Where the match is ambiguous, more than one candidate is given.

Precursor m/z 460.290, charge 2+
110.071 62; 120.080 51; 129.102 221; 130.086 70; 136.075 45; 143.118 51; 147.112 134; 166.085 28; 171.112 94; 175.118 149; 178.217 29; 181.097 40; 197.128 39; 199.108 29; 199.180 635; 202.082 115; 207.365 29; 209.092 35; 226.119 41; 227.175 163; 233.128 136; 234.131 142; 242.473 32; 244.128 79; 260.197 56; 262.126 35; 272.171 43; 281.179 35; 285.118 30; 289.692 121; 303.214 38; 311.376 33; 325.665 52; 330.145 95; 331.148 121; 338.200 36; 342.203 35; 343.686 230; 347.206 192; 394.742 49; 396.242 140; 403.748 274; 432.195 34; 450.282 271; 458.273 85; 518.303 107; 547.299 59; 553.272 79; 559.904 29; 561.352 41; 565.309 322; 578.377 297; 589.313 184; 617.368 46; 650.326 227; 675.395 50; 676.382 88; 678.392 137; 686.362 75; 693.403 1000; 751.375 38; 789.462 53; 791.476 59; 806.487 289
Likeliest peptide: IIKDFRK
How sure: 99%
Elemental formula: C43H74N12O10; Monoisotopic mass: 918.5651 Da; Intensity explained: 54%; Backbone bonds with an ion: 6 of 6; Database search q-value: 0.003; Order not fixed by the main ion series: none
Fragment annotation:
m/z 147.112: y1
m/z 303.214: y2
m/z 450.282: y3
m/z 565.309: y4
m/z 693.403: y5
m/z 347.206: y5++
m/z 806.487: y6
m/z 403.748: y6++
m/z 227.175: b2
m/z 617.368: b5
m/z 129.102: y1-H2O
m/z 130.086: y1-NH3
m/z 547.299: y4-H2O
m/z 675.395: y5-H2O
m/z 676.382: y5-NH3
m/z 338.200: y5-H2O++
m/z 789.462: y6-NH3
m/z 394.742: y6-H2O++
m/z 199.180: a2
m/z 244.128: internal KD
m/z 120.080: imm F

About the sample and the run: This sample is of Flavobacterium johnsoniae UW101 origin. The sample: strain: UW101; extract: SDS-PAGE gel bands, trypsin digest. The proteins underwent trypsin digestion. The spectra were recorded on Orbitrap Fusion Lumos.